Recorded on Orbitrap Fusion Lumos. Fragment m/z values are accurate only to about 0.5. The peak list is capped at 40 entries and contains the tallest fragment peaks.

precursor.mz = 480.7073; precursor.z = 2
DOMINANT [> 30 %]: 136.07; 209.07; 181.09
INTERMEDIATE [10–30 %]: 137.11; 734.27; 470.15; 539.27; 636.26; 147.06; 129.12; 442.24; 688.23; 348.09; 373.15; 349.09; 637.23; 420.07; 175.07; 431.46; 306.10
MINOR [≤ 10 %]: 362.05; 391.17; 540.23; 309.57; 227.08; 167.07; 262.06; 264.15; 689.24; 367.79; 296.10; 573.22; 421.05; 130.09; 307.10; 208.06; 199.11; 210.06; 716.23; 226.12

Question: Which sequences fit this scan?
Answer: EPPPS(ph)PEK
Probability: 99%
Other possibilities: none

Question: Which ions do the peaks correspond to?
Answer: 147.06 y1 +K, 373.15 y3 +PE, 637.23 y5 +PS(ph), 734.27 y6 +P, 227.08 b2 +EP, 129.12 y1-H2O, 442.24 y4-H3PO4, 539.27 y5-H3PO4, 636.26 y6-H3PO4, 209.07 b2-H2O, 306.10 b3-H2O, 199.11 a2, 296.10 a3